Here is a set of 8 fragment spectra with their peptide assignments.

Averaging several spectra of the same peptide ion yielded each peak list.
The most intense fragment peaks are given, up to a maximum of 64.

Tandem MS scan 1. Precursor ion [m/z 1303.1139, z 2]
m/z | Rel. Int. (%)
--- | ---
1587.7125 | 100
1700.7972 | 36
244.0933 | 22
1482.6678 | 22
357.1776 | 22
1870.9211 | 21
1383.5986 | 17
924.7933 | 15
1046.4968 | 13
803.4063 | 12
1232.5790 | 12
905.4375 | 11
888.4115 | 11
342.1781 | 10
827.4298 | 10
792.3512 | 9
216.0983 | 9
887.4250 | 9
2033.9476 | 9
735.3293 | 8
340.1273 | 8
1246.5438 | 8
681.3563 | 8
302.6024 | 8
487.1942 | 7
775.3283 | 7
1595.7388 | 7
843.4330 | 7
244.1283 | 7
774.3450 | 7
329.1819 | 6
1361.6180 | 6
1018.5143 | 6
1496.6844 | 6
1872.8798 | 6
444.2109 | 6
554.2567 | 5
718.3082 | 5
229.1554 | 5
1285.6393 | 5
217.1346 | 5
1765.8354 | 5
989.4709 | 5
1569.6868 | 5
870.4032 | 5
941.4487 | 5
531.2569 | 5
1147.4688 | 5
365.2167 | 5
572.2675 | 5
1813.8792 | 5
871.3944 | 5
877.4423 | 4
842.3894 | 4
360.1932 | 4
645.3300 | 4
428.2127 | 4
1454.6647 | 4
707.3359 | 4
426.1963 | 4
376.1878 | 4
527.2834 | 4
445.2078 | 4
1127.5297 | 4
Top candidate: NELSQYGILPEEWGGESQFVHVS
Match probability: 0.99
Other contenders: n/a
Theoretical neutral mass: 2604.2132 Da | Intensity explained: 64% | Bond coverage: 14 of 22
Annotation:
| m/z | ion |
|---|---|
| 342.18 | y3 |
| 803.41 | y7 |
| 989.47 | y9 |
| 1046.50 | y10 |
| 1232.58 | y11 |
| 1361.62 | y12 |
| 1587.71 | y14 |
| 1700.80 | y15 |
| 1813.88 | y16 |
| 1870.92 | y17 |
| 2033.95 | y18 |
| 244.09 | b2 |
| 357.18 | b3 |
| 444.21 | b4 |
| 572.27 | b5 |
| 735.33 | b6 |
| 792.35 | b7 |
| 905.44 | b8 |
| 1018.51 | b9 |
| 1569.69 | y14-H2O |
| 842.39 | y15-NH3 2+ |
| 426.20 | b4-H2O |
| 554.26 | b5-H2O |
| 718.31 | b6-NH3 |
| 774.35 | b7-H2O |
| 775.33 | b7-NH3 |
| 887.43 | b8-H2O |
| 888.41 | b8-NH3 |
| 216.10 | a2 |
| 329.18 | a3 |
| 707.34 | a6 |
| 877.44 | a8 |

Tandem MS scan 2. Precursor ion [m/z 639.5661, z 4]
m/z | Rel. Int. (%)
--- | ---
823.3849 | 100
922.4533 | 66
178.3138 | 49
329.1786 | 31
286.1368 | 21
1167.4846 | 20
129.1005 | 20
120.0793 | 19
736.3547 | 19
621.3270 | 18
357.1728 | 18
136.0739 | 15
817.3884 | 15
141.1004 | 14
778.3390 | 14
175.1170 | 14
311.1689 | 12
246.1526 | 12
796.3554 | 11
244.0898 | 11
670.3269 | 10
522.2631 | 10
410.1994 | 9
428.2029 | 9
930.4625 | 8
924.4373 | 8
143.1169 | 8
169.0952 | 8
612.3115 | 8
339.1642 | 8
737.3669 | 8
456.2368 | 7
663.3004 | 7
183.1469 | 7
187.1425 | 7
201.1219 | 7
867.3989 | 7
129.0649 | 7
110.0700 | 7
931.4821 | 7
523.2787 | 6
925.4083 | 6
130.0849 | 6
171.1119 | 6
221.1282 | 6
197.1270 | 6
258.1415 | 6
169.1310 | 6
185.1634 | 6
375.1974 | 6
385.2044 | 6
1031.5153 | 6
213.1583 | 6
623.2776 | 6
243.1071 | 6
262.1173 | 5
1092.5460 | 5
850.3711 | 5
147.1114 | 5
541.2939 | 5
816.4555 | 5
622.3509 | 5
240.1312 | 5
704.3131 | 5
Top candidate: PAPLGAHYDGQGVNFTLFSAHAER
Match probability: 0.90
Other contenders: n/a
Theoretical neutral mass: 2554.2353 Da | Intensity explained: 24% | Bond coverage: 8 of 23
Annotation:
| m/z | ion |
|---|---|
| 175.12 | y1 |
| 375.20 | y3 |
| 670.33 | y6 |
| 817.39 | y7 |
| 930.46 | y8 |
| 1031.52 | y9 |
| 169.10 | b2 |
| 922.45 | b9 |
| 141.10 | a2 |
| 243.11 | internal-GQG |
| 110.07 | immonium H |
| 120.08 | immonium F |
| 136.07 | immonium Y |

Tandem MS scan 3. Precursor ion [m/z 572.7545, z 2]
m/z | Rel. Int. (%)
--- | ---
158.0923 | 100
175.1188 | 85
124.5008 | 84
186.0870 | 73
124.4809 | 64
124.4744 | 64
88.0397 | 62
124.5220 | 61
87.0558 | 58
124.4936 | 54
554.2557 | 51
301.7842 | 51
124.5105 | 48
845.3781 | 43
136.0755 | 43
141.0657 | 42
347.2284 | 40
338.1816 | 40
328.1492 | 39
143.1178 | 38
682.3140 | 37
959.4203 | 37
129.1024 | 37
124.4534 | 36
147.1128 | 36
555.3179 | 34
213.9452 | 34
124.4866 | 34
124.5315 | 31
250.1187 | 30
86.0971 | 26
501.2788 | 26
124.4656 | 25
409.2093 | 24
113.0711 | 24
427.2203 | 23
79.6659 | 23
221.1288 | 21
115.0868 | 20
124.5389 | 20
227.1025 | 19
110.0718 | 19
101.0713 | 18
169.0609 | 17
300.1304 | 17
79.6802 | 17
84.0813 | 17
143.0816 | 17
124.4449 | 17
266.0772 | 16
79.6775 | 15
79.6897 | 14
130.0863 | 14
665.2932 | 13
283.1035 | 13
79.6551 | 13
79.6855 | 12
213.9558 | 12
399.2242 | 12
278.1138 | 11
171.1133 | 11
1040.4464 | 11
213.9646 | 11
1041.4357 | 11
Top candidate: NANYQSEYR
Match probability: 0.99
Other contenders: n/a
Theoretical neutral mass: 1143.4945 Da | Intensity explained: 31% | Bond coverage: 6 of 8
Annotation:
| m/z | ion |
|---|---|
| 175.12 | y1 |
| 338.18 | y2 |
| 554.26 | y4 |
| 682.31 | y5 |
| 845.38 | y6 |
| 959.42 | y7 |
| 186.09 | b2 |
| 300.13 | b3 |
| 665.29 | y5-NH3 |
| 169.06 | b2-NH3 |
| 283.10 | b3-NH3 |
| 87.06 | a1 |
| 158.09 | a2 |
| 101.07 | immonium Q |
| 136.08 | immonium Y |

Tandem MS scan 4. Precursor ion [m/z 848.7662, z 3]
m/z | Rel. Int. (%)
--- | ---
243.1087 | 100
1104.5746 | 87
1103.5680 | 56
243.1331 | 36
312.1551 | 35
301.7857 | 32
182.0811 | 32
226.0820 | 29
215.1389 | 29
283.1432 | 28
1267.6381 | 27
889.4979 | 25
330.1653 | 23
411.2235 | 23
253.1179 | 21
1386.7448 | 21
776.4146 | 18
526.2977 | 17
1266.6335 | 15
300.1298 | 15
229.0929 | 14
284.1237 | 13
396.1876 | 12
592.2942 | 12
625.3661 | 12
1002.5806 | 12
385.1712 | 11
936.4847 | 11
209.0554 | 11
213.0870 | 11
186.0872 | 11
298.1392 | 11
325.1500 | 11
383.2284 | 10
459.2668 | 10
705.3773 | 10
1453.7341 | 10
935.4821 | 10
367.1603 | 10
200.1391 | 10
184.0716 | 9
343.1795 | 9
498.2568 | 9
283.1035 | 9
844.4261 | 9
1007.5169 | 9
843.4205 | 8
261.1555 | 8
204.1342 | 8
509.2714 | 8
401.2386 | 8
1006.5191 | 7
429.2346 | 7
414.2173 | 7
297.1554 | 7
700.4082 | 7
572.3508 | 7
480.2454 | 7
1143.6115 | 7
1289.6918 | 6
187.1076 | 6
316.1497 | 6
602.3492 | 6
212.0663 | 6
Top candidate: NQVALVSQNVHLFNDTVANNIAY
Match probability: 0.90
Other contenders: n/a
Theoretical neutral mass: 2543.2769 Da | Intensity explained: 27% | Bond coverage: 6 of 22
Annotation:
| m/z | ion |
|---|---|
| 182.08 | y1 |
| 253.12 | y2 |
| 480.25 | y4 |
| 243.11 | b2 |
| 526.30 | b5 |
| 625.37 | b6 |
| 226.08 | b2-NH3 |
| 325.15 | b3-NH3 |
| 396.19 | b4-NH3 |
| 509.27 | b5-NH3 |
| 936.48 | b9-H2O |
| 298.14 | internal-DTV-H2O |
| 300.13 | internal-ANN |
| 316.15 | internal-DTV |

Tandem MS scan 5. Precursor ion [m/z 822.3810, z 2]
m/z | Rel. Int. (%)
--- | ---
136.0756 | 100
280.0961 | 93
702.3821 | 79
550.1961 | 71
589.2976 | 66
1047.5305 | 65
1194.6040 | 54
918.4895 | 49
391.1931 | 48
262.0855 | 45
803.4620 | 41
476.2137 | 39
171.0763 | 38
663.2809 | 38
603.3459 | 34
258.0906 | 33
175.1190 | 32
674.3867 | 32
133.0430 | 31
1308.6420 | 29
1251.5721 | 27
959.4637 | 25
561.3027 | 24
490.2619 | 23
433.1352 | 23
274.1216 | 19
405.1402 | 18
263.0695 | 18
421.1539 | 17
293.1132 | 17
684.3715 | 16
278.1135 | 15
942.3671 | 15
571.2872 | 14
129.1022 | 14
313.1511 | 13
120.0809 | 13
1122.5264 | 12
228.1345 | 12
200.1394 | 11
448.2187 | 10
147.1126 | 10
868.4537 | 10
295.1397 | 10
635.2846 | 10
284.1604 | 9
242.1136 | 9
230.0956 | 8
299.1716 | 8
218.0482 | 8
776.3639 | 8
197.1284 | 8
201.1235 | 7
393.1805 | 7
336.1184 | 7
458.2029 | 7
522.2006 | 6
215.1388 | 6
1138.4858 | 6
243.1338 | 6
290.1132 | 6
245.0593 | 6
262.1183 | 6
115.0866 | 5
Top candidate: N[Deamidated]GYNFEDSILVSER
Match probability: 0.99
Other contenders: n/a
Theoretical neutral mass: 1642.7475 Da | Intensity explained: 34% | Bond coverage: 9 of 13
Annotation:
| m/z | ion |
|---|---|
| 175.12 | y1 |
| 391.19 | y3 |
| 490.26 | y4 |
| 603.35 | y5 |
| 803.46 | y7 |
| 918.49 | y8 |
| 1047.53 | y9 |
| 1194.60 | y10 |
| 1308.64 | y11 |
| 336.12 | b3 |
| 433.14 | b4-NH3 |
| 120.08 | immonium F |
| 136.08 | immonium Y |

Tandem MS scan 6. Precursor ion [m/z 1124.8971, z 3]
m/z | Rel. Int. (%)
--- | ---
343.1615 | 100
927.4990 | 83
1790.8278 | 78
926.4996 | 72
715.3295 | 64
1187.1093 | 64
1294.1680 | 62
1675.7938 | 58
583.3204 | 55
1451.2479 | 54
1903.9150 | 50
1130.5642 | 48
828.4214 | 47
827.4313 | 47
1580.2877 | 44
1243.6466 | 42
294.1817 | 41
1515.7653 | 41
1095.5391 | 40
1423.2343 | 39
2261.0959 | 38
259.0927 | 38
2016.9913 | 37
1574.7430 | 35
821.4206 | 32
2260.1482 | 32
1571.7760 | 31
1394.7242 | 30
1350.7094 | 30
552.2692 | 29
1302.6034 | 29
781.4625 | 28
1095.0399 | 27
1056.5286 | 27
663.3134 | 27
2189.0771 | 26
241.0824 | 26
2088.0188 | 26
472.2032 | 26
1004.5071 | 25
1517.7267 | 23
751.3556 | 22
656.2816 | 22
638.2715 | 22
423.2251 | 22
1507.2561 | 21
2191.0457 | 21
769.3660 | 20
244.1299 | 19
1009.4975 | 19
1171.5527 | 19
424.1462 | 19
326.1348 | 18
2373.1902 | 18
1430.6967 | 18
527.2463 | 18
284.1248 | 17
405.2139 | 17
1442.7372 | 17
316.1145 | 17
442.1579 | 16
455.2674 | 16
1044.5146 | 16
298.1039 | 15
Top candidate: NVEEGGSLTIIATALIDTGSKMDEVIYEEFK
Match probability: 0.99
Other contenders: n/a
Theoretical neutral mass: 3371.6694 Da | Intensity explained: 71% | Bond coverage: 26 of 30
Annotation:
| m/z | ion |
|---|---|
| 294.18 | y2 |
| 423.23 | y3 |
| 552.27 | y4 |
| 715.33 | y5 |
| 828.42 | y6 |
| 927.50 | y7 |
| 1056.53 | y8 |
| 1171.55 | y9 |
| 1302.60 | y10 |
| 1430.70 | y11 |
| 1517.73 | y12 |
| 1574.74 | y13 |
| 1675.79 | y14 |
| 1790.83 | y15 |
| 1903.92 | y16 |
| 2016.99 | y17 |
| 2088.02 | y18 |
| 1044.51 | y18 2+ |
| 2189.08 | y19 |
| 1095.04 | y19 2+ |
| 1130.56 | y20 2+ |
| 2373.19 | y21 |
| 1187.11 | y21 2+ |
| 1243.65 | y22 2+ |
| 1294.17 | y23 2+ |
| 1350.71 | y24 2+ |
| 1451.25 | y27 2+ |
| 1515.77 | y28 2+ |
| 1580.29 | y29 2+ |
| 343.16 | b3 |
| 472.20 | b4 |
| 405.21 | y3-H2O |
| 1442.74 | y27-NH3 2+ |
| 1507.26 | y28-NH3 2+ |
| 1571.78 | y29-NH3 2+ |
| 326.13 | b3-NH3 |
| 241.08 | internal-EE-H2O |
| 244.13 | internal-ATA |
| 259.09 | internal-EE |
| 298.10 | internal-EEG-H2O |
| 316.11 | internal-EEG |
| 1095.54 | y19 2+ M+1 |

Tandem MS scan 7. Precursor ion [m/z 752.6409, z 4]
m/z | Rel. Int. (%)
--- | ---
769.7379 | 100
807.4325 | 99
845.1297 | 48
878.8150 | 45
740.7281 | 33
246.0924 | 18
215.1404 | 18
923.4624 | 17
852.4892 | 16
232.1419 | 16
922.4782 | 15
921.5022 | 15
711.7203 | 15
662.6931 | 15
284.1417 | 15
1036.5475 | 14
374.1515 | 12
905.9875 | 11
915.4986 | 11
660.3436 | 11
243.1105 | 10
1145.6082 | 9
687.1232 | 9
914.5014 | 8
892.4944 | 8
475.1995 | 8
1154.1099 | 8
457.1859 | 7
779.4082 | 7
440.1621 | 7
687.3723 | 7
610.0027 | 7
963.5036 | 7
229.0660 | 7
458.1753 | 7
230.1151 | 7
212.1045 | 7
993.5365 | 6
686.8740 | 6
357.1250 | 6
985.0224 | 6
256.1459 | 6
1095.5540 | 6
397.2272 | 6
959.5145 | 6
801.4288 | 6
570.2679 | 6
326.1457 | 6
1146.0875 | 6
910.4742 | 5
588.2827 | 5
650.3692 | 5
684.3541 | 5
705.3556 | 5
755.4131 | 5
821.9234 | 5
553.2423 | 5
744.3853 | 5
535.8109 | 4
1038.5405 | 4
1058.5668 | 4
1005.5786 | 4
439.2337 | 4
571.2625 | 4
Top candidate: MNQTLLSSFGTPFERVENALAALREGR
Match probability: 0.99
Other contenders: n/a
Theoretical neutral mass: 3006.5345 Da | Intensity explained: 68% | Bond coverage: 12 of 26
Annotation:
| m/z | ion |
|---|---|
| 232.14 | y2 |
| 535.81 | y10 2+ |
| 914.50 | y16 2+ |
| 610.00 | y16 3+ |
| 993.54 | y18 2+ |
| 662.69 | y18 3+ |
| 711.72 | y19 3+ |
| 740.73 | y20 3+ |
| 769.74 | y21 3+ |
| 807.43 | y22 3+ |
| 845.13 | y23 3+ |
| 878.82 | y24 3+ |
| 921.50 | y25 3+ |
| 959.51 | y26 3+ |
| 246.09 | b2 |
| 374.15 | b3 |
| 475.20 | b4 |
| 588.28 | b5 |
| 905.99 | y16-NH3 2+ |
| 985.02 | y18-NH3 2+ |
| 1058.57 | y19-NH3 2+ |
| 229.07 | b2-NH3 |
| 357.13 | b3-NH3 |
| 457.19 | b4-H2O |
| 458.18 | b4-NH3 |
| 571.26 | b5-NH3 |
| 212.10 | internal-QT-H2O |
| 215.14 | internal-TL |
| 230.12 | internal-QT |
| 243.11 | internal-NQ |

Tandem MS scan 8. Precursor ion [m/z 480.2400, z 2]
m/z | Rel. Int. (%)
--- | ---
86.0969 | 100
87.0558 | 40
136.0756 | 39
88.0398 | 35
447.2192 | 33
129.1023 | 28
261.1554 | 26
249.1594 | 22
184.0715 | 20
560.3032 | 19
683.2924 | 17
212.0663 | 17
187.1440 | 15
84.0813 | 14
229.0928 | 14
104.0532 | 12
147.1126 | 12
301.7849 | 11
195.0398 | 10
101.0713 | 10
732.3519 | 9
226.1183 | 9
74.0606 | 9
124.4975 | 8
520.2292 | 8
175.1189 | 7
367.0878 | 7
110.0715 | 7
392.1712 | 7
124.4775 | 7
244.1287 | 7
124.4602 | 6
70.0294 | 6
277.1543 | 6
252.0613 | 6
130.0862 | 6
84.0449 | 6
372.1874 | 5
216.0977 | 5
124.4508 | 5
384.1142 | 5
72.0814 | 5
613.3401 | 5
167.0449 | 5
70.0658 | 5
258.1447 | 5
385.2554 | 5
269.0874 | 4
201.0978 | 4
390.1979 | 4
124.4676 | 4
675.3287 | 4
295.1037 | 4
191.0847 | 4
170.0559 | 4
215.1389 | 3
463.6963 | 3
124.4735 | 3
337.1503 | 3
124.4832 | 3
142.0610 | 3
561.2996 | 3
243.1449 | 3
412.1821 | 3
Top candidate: MSQNNPLR
Match probability: 0.90
Other contenders: n/a
Theoretical neutral mass: 958.4654 Da | Intensity explained: 27% | Bond coverage: 3 of 7
Annotation:
| m/z | ion |
|---|---|
| 175.12 | y1 |
| 385.26 | y3 |
| 613.34 | y5 |
| 191.08 | a2 |
| 70.07 | immonium P |
| 84.04 | immonium Q-NH3 |
| 86.10 | immonium L/I |
| 87.06 | immonium N |
| 101.07 | immonium Q |
| 104.05 | immonium M |

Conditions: The sample derives from Escherichia coli. Method used for fragmentation: HCD.